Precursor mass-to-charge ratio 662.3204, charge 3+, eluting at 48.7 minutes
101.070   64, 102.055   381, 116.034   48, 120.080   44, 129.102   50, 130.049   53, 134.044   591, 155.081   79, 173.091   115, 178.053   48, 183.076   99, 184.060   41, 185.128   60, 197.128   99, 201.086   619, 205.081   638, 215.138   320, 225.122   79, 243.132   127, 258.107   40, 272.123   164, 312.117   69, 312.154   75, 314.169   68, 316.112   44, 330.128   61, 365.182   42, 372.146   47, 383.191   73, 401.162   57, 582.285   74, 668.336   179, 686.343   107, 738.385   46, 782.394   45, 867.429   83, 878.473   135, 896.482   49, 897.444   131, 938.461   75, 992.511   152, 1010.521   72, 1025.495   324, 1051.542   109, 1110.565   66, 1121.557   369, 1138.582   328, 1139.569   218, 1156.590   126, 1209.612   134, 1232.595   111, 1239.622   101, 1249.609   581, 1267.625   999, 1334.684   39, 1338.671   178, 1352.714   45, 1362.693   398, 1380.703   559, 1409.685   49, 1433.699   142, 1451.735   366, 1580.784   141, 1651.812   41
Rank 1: ELSAERPLNEQIAEAEAD
Reliability: 0.99
Modified residues: none
Molecular formula: C82H133N23O34
Monoisotopic mass: 1983.9385 Da
Mass error: +0.4 ppm
Intensity explained: 78%
Cleavages seen: 12 of 17
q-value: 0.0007
Taxon: Mus musculus
Identified fragments: Q immonium 101.070 | a1 102.055 | y1-18 116.034 | y1 134.044 | AE-28 internal 173.091 | AE-18 internal 183.076 | IA internal 185.128 | AE internal 201.086 | y2 205.081 | a2 215.138 | b2-18 225.122 | b2 243.132 | EQ internal 258.107 | AEA internal 272.123 | EAE-18 internal 312.117 | b3-18 312.154 | IAE internal 314.169 | y3-18 316.112 | EAE internal 330.128 | NEQ internal 372.146 | b4-18 383.191 | AEAE internal 401.162 | PLNEQ internal 582.285 | b6-18 668.336 | b6 686.343 | b8-18 878.473 | b8 896.482 | b9-18 992.511 | b9 1010.521 | b10-18 1121.557 | b10 1139.569 | a11 1239.622 | b11-18 1249.609 | b11 1267.625 | a12 1352.714 | b12-18 1362.693 | b12 1380.703 | b13 1451.735 | b14 1580.784 | b15 1651.812

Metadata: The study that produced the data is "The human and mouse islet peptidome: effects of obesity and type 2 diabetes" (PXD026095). The study covers Homo sapiens and Mus musculus. Islet or cell lysis in guanidine HCl, organic solvent precipitation, Oasis PRiME HLB µElution SPE, reduction and alkylation of lysates; nano LC-ESI positive on Q Exactive Plus, top-10 DDA plus targeted product ion scans; PEAKS search. Measurement was carried out with no protease digestion.